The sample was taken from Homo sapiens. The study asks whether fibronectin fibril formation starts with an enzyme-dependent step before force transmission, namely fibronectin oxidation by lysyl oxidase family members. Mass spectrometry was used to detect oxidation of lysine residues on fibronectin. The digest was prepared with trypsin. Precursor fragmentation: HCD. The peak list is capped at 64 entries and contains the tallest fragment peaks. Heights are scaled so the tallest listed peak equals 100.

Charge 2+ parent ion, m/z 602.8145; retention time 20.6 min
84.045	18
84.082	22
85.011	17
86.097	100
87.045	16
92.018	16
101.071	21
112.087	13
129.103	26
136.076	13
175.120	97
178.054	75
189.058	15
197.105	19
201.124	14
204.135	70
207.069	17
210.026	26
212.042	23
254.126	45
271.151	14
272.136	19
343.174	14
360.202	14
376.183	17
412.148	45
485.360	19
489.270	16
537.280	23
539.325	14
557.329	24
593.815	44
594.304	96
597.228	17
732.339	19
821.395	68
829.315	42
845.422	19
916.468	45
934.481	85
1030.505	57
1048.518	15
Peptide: [Carbamidomethyl]-GRISC[Carbamidomethyl]TIANR
Conf.: toss-up
Precursor neutral mass: 1203.614 Da
Peak assignments: immonium L/I (86.10) | y1 (175.12) | precursor-NH3^2 (594.30) | y8 (934.48) | y7 (821.40) | b9 (1030.51) | b2-NH3 (254.13) | b8 (916.47) | precursor-H2O^2 (593.82) | y9-NH3^2 (537.28) | y2-NH3 (272.14) | b6 (732.34) | b7 (845.42) | int(IS) (201.12) | y3 (360.20) | y3-NH3 (343.17) | b2 (271.15) | immonium R-NH3 (112.09)